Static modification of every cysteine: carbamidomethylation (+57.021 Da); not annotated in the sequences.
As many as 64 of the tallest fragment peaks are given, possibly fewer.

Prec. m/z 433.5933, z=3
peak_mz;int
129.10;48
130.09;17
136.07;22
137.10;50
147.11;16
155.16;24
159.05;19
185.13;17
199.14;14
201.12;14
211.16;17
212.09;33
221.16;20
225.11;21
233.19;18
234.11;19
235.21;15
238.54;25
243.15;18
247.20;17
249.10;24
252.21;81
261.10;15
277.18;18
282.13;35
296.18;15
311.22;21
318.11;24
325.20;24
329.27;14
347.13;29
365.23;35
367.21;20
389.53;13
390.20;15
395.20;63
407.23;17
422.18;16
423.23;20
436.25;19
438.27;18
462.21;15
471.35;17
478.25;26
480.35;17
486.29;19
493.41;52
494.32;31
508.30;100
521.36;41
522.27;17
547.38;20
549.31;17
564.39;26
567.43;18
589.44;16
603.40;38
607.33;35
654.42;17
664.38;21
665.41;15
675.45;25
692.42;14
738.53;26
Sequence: SHGLLVQQALPK[Label:13C(6)15N(2)] 99%
Mass error: -1.3 ppm; Share of listed intensity explained: 35%; Bond coverage: 10 of 11; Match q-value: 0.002; Protein: Cytosolic 5'-nucleotidase 3A (NT5C3A, Q9H0P0); Location: 156-167; Order not shown by the fragments: S1-H2
Annotated peaks: 137.10: y1-18; 155.16: y1; 225.11: b2; 252.21: y2; 282.13: b3; 365.23: y3; 367.21: a4; 395.20: b4; 436.25: y4; 480.35: a5; 508.30: b5; 547.38: y5-17; 564.39: y5; 607.33: b6; 692.42: y6

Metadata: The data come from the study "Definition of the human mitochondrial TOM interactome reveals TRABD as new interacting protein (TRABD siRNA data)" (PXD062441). Taxon: Homo sapiens. The sample: strain: HEK293 Flp-In T-REx; material: whole cell lysate; medium: SILAC DMEM high glucose with 10% dialyzed FBS; time: 72 h after siRNA transfection; silac mix: TRABD siRNA versus non-targeting siRNA. The peptides result from digestion with trypsin. Instrument and fragmentation method: Orbitrap Ascend, HCD. Fragments were measured at unit resolution, so match them within 0.5 m/z.